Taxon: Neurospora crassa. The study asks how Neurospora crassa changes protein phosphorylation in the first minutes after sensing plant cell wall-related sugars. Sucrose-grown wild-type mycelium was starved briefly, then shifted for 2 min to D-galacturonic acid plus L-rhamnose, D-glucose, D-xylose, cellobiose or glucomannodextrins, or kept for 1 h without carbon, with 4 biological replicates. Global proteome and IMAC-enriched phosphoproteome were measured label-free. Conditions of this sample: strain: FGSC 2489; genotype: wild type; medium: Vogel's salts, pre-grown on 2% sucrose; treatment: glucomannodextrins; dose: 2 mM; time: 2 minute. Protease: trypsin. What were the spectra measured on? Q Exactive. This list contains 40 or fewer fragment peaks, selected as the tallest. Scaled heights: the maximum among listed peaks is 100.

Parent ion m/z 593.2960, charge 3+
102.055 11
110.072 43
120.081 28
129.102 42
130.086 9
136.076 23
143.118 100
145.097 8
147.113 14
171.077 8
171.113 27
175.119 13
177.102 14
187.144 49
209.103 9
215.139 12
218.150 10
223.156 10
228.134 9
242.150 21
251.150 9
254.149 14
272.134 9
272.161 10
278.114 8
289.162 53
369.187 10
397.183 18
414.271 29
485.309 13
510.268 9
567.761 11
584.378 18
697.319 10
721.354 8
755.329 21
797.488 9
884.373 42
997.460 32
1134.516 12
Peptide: GITISTAHIEYSTDNR, almost certain, 99%
Modifications: none | Chemical formula: C75H120N22O28 | Calculated mass: 1776.8642 Da | Bond coverage: 9 of 15 | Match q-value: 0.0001 | Protein: Elongation factor Tu (NCU03737, Q1K7X3) | Location: 95-110 | Protein's organism: Neurospora crassa | Residues the ladder does not order: G1-I2, S5-A7, Y11-D14
Fragment annotation:
102.055 11 imm E
110.072 43 imm H
120.081 28 n/a
129.102 42 n/a
130.086 9 n/a
136.076 23 imm Y
143.118 100 a2+
145.097 8 n/a
147.113 14 n/a
171.077 8 n/a
171.113 27 b2+
175.119 13 y1+
177.102 14 n/a
187.144 49 int(IT-CO)
209.103 9 int(AH)
215.139 12 int(IT)
218.150 10 n/a
223.156 10 int(HI-CO)
228.134 9 n/a
242.150 21 n/a
251.150 9 int(HI)
254.149 14 b3-H2O+
272.134 9 y2-NH3+
272.161 10 b3+
278.114 8 n/a
289.162 53 y2+
369.187 10 n/a
397.183 18 int(STAH)
414.271 29 n/a
485.309 13 n/a
510.268 9 n/a
567.761 11 y9++
584.378 18 n/a
697.319 10 y12++
721.354 8 n/a
755.329 21 y6+
797.488 9 n/a
884.373 42 y7+
997.460 32 y8+
1134.516 12 y9+